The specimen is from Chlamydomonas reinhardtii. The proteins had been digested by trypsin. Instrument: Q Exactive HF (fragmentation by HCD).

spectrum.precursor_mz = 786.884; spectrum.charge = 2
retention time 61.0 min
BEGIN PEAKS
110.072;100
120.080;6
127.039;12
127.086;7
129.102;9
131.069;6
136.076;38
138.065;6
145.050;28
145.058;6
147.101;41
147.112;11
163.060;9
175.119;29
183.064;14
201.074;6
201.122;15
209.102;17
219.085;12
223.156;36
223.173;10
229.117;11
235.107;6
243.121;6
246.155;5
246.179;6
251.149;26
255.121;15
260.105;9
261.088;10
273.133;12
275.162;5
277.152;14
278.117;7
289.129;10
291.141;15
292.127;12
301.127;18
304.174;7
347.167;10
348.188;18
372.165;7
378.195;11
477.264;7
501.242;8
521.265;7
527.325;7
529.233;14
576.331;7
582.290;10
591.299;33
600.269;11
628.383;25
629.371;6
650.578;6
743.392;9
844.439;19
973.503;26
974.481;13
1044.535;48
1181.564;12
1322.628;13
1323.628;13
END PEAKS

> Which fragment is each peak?
y1 +R at 175.12, y2 +A at 246.16, y5 +PAL at 527.33, y6 +T at 628.38, y7 +D at 743.39, y8 +T at 844.44, y9 +E at 973.50, y10 +A at 1044.54, y11 +H at 1181.56, y11 2+ at 591.30, b2 +DI at 229.12, b4 +YH at 529.23, b5 +A at 600.27, y11-H2O 2+ at 582.29, a2 at 201.12, a4 at 501.24, internal-HA at 209.10, internal-YH-CO at 273.13, internal-IY at 277.15, internal-YH at 301.13, internal-YHA at 372.17, H immonium at 110.07, Y immonium at 136.08

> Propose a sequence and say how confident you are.
DIYHAETDTPALAR
Probability: 90%
Could also be: none

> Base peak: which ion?
m/z 110.072 is labelled H immonium, which refers to the immonium ion of histidine.